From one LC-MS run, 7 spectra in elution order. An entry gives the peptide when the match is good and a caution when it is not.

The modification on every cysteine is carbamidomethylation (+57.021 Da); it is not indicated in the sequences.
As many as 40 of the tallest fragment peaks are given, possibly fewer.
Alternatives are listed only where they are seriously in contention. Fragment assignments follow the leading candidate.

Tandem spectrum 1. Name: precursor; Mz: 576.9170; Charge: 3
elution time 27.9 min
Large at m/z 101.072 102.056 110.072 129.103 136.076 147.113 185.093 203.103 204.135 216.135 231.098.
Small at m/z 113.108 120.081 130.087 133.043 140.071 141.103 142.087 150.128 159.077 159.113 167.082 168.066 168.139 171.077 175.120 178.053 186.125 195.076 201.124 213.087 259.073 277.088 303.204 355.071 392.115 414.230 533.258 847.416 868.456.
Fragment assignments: {"y1+": 147.113, "y2+": 204.135, "y3+": 303.204, "y5+": 533.258, "b2+": 231.098, "y1-H2O+": 129.103, "y1-NH3+": 130.087, "y2-H2O+": 186.125, "b2-H2O+": 213.087, "a2+": 203.103, "Imm-E": 102.056}
Shortlist: {"TEMEDLM[Oxidation]S[Formyl]SKDDVGK": "30%"}

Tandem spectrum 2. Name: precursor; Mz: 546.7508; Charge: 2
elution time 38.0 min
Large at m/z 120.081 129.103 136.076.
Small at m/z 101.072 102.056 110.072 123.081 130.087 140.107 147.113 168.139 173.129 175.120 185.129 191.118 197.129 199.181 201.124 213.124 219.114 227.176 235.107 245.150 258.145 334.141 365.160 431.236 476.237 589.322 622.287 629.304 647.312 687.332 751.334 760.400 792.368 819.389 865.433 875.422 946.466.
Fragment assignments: {"y1+": 147.113, "y5+": 622.287, "y6+": 751.334, "b2+": 213.124, "y1-H2O+": 129.103, "y1-NH3+": 130.087, "y2-NH3+": 258.145, "y6-CH4SO+": 687.332, "a2+": 185.129, "Imm-Q": 101.072, "Imm-E": 102.056}
Shortlist: {"[Formyl]-ALEEAM[Oxidation]EQK": "80%"}

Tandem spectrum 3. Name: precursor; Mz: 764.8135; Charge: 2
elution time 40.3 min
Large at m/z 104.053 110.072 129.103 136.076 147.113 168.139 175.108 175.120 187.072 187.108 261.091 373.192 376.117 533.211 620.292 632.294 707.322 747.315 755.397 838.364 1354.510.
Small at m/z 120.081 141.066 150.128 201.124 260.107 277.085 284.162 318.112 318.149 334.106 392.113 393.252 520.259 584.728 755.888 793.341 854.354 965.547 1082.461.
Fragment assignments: {"y2+": 175.108, "y6+": 620.292, "y7+": 707.322, "y8+": 854.354, "y10+": 1082.461, "b2+": 187.072, "b3+": 318.112, "b12+": 1354.510, "DME internal": 376.117, "Imm-M": 104.053}
Shortlist: {"ADMEDLM[Oxidation]SSKDDVG": "90%", "ADM[Oxidation]EDLMSSKDDVG": "5%"}
Too few site-determining ions to place the modification firmly.

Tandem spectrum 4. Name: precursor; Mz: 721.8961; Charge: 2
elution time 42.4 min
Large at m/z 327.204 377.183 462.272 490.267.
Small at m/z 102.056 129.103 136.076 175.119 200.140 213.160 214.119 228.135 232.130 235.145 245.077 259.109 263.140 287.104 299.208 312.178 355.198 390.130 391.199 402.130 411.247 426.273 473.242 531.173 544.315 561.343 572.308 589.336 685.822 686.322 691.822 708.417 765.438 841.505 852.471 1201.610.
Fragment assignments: {"y11+": 1201.610, "y1-H2O+": 129.103, "Imm-E": 102.056}
Shortlist: {"LKDLEAQIEAANK": "60%", "RFSAASNLRQHR": "15%"}
The fragments do not clearly separate these candidates.

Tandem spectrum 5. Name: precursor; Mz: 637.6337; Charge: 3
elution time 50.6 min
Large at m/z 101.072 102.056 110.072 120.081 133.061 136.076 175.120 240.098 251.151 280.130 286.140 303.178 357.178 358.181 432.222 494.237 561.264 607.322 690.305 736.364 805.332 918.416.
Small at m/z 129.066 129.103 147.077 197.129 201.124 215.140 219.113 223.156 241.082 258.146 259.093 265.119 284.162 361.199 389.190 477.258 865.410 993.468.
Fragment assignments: {"y1+": 175.120, "y3+": 303.178, "y4+": 432.222, "y5+": 561.264, "y6+": 690.305, "y7+": 805.332, "y8+": 918.416, "b2+": 251.151, "b4+": 494.237, "b5+": 607.322, "b6+": 736.364, "b7+": 865.410, "b8+": 993.468, "b3-H2O+": 361.199, "a2+": 223.156, "GA internal": 129.066, "EE-H2O internal": 241.082, "EE internal": 259.093, "IQD internal": 357.178, "Imm-Q": 101.072, "Imm-E": 102.056, "Imm-H": 110.072}
Shortlist: {"HIQDLEEQLDEEEGAR": "99%"}

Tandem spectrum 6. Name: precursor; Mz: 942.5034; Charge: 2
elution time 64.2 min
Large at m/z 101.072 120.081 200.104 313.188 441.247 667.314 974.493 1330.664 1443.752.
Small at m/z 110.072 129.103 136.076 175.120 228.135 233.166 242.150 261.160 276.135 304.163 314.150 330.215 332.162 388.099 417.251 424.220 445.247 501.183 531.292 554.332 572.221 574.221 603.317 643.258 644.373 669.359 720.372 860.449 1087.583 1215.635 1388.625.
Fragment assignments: no ion series assigned
Shortlist: none found

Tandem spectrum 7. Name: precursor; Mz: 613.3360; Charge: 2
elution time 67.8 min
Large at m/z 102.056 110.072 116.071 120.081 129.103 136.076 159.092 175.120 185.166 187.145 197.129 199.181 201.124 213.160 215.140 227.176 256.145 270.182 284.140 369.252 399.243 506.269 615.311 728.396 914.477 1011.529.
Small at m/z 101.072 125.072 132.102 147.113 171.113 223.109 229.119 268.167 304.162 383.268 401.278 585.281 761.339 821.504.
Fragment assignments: {"y1+": 116.071, "y5+": 615.311, "y6+": 728.396, "y7+": 914.477, "b2+": 215.140, "b8+": 1011.529, "b8++": 506.269, "b2-H2O+": 197.129, "a2+": 187.145, "Imm-E": 102.056, "Imm-W": 159.092}
Shortlist: {"TIPWLEDRVP": "99%"}

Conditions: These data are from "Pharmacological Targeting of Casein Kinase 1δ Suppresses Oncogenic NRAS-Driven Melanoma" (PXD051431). Organism: Homo sapiens. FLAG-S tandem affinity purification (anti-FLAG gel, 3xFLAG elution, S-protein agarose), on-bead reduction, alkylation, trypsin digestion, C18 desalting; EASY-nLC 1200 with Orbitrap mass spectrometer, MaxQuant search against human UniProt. Experimental condition: strain: SK-MEL-103; material: cells; treatment: bait: FLAG-S-NRAS Q61R; extract: tandem affinity purification (anti-FLAG then S-protein). enzyme=trypsin. MS2 spectra: HCD, acquired on Q Exactive.